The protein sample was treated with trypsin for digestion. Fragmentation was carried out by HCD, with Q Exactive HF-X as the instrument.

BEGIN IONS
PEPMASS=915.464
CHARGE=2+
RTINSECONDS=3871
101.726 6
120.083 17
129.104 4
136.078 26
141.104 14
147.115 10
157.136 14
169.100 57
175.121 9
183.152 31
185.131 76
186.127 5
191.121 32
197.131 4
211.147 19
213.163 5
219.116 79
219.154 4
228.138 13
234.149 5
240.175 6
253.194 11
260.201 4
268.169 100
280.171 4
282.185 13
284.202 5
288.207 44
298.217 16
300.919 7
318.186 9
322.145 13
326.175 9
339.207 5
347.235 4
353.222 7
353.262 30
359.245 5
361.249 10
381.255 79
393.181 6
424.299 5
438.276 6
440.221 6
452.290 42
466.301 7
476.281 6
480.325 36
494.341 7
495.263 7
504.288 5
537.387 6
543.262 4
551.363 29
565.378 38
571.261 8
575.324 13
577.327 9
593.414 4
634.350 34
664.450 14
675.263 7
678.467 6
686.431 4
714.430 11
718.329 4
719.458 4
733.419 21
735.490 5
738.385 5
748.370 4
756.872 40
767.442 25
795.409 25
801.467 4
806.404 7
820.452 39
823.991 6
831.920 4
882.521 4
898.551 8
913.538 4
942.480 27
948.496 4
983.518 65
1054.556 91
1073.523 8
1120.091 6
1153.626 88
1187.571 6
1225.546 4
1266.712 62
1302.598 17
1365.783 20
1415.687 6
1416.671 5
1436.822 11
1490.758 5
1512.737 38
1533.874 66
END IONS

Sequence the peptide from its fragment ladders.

Precursor record: m/z 915.464 | charge 2+ | neutral mass 1828.913 Da.

y ions read from the C-terminal end; the starting point is water plus a proton (19.018):
y1 175.121: +156.103 = R
y2 288.207: +113.086 = L/I
y4 504.288: +216.081 = a gap that could be D + T, or E + S
y5 575.324: +71.036 = A
y6 738.385: +163.061 = Y
y7 795.409: +57.024 = G
y8 942.480: +147.071 = F
y9 1073.523: +131.043 = M
y10 1187.571: +114.048 = N
y11 1302.598: +115.027 = maybe D
y12 1415.687: +113.089 = L/I
y13 1512.737: +97.050 = P
The gap from the last y ion to the whole peptide (MH+) is 317.18, which corresponds to unidentified residues

b series, read from the N-terminus, beginning at a proton (1.007):
b2 219.116: +218.109 = a gap that could be A + F
b3 318.186: +99.070 = V

Combined: [gap 218.109]VPL[gap 115.027]NMFGYA[gap 216.081]LR. These steps give only the mass of each gap. Mass does not tell L from I, so L stands for either.

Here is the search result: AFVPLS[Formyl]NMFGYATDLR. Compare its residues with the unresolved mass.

AF weighs 218.106, for the gap of 218.109.
S[Formyl] weighs 115.027, for the gap of 115.027.
TD weighs 216.075, for the gap of 216.081.
Calculated mass 1828.882 Da; observed 1828.913 Da.

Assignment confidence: high, 90%
Fragment matches: 175.12 -> y1; 288.21 -> y2; 504.29 -> y4; 575.32 -> y5; 738.39 -> y6; 795.41 -> y7; 942.48 -> y8; 1073.52 -> y9; 1187.57 -> y10; 1302.60 -> y11; 1415.69 -> y12; 1512.74 -> y13; 756.87 -> y13 2+; 806.40 -> y14 2+; 219.12 -> b2; 318.19 -> b3; 191.12 -> a2; 326.18 -> int. PLS[Formyl]; 393.18 -> int. GYAT; 440.22 -> int. PLS[Formyl]N; 571.26 -> int. PLS[Formyl]NM; 718.33 -> int. PLS[Formyl]NMF; 120.08 -> imm. F; 136.08 -> imm. Y